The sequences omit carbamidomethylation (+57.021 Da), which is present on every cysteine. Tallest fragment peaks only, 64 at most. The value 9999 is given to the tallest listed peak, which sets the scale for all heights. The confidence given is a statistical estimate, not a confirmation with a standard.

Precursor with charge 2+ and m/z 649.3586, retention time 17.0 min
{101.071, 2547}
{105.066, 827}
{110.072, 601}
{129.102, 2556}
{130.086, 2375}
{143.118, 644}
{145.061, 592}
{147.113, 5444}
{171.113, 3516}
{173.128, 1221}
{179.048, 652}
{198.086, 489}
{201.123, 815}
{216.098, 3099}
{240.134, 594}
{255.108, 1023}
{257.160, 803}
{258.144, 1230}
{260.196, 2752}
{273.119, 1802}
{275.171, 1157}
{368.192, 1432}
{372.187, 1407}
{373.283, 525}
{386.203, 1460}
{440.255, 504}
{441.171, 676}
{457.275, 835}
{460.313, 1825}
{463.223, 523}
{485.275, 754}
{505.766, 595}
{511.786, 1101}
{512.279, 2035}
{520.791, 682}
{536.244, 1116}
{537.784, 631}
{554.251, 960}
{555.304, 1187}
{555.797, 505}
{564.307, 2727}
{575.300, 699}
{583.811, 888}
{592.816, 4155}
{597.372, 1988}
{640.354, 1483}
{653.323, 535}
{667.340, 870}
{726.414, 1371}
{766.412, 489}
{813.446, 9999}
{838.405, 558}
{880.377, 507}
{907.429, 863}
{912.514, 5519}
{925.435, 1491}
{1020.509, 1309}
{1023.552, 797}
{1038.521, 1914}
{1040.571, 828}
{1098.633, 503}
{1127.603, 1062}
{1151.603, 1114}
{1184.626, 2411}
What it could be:
1. IGSQVSEHSIIK 99%
Chemical formula: C56H96N16O19; Monoisotopic mass: 1296.7038 Da; Matched intensity: 89%; Bond coverage: 11 of 11; Species: Homo sapiens; Observed mass: 1296.703 Da
Assigned peaks:
imm Q 101.071
imm H 110.072
y1-H2O 129.102
y1-NH3 130.086
a2 143.118
internal GS 145.061
y1 147.113
b2 171.113
internal SI-CO 173.128
internal SQ-H2O 198.086
internal SI 201.123
internal SQ 216.098
b3-H2O 240.134
internal GSQ-H2O 255.108
b3 258.144
y2 260.196
internal GSQ 273.119
b4-H2O 368.192
internal GSQV 372.187
y3 373.283
b4 386.203
internal SEHS 441.171
a5 457.275
y4 460.313
b9^2 463.223
b5 485.275
y9-H2O^2 511.786
y9-NH3^2 512.279
y9^2 520.791
y10-H2O^2 555.304
y10-NH3^2 555.797
y10^2 564.307
y11-H2O^2 583.811
y11^2 592.816
y5 597.372
precursor-H2O^2 640.354
y6 726.414
y7 813.446
b8 838.405
b9-H2O 907.429
y8 912.514
b9 925.435
b10-H2O 1020.509
y9-NH3 1023.552
b10 1038.521
y9 1040.571
y10 1127.603
b11 1151.603
y11 1184.626

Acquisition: Species: Homo sapiens. Method used for fragmentation: HCD.